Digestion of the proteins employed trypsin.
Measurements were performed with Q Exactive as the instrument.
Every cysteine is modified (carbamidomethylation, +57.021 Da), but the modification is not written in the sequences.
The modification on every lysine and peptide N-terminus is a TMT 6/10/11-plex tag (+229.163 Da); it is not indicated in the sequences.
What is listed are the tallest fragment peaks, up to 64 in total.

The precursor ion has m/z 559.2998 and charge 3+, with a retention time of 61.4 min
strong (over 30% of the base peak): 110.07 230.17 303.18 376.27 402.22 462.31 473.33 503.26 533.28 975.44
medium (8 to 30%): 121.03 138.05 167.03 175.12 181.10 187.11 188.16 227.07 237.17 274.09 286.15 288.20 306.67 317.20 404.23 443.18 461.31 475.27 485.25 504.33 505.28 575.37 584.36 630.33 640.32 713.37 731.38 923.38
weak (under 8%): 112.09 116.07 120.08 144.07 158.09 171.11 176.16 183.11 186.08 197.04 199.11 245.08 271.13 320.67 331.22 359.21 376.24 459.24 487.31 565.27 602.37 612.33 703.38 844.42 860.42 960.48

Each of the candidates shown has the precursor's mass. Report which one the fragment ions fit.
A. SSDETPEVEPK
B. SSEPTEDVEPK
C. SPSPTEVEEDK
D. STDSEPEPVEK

B, i.e. SSEPTEDVEPK. The matched b and y ions number 7 for A, 11 for B, 2 for C and 4 for D.

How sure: confident, 99%
Annotation: 230.17 cleaved tag; 237.17 y2^2; 317.20 b1; 376.24 a2; 376.27 y1; 404.23 b2; 443.18 int(PTED); 473.33 y2; 505.28 a3; 533.28 b3; 584.36 y3-H2O; 602.37 y3; 630.33 b4; 703.38 a5; 713.37 b5-H2O; 731.38 b5; 860.42 b6; 975.44 b7